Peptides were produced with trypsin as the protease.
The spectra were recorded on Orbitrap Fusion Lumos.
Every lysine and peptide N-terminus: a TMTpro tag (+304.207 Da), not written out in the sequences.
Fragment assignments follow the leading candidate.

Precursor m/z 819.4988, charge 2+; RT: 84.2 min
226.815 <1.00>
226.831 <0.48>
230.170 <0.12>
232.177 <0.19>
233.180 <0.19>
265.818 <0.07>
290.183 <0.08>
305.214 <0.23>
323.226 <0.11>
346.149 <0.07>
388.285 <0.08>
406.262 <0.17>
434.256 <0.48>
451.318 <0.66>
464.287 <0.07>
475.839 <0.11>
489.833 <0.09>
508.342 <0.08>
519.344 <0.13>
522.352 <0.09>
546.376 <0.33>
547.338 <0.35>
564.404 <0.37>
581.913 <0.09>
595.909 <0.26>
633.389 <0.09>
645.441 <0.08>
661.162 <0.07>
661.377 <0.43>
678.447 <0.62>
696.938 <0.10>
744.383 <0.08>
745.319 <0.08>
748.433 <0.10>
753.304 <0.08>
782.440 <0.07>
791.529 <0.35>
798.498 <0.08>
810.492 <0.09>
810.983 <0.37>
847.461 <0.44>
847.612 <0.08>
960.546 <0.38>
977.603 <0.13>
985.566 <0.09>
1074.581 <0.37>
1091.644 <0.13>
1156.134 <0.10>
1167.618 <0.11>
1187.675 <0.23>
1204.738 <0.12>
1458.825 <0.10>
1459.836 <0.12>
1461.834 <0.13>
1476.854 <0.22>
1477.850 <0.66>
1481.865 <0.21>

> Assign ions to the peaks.
y1 451.318; y2 564.404; y3 678.447; y4 791.529; y5 977.603; y6 1091.644; y7 1204.738; b1 434.256; b2 547.338; b3 661.377; b4 847.461; b5 960.546; b6 1074.581; b7 1187.675; a1 406.262; a2 519.344; a3 633.389; precursor-H2O++ 810.492; precursor-NH3++ 810.983; tag ion 305.214

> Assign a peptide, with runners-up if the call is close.
EINWLNLK
Probability correct: 99%

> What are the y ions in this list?
y1, y2, y3, y4, y5, y6 and y7.

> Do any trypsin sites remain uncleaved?
Zero missed sites.

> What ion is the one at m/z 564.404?
The peak at m/z 564.404 belongs to y2, i.e. the last 2 residues (LK), charge 1+.

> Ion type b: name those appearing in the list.
b1, b2, b3, b4, b5, b6 and b7.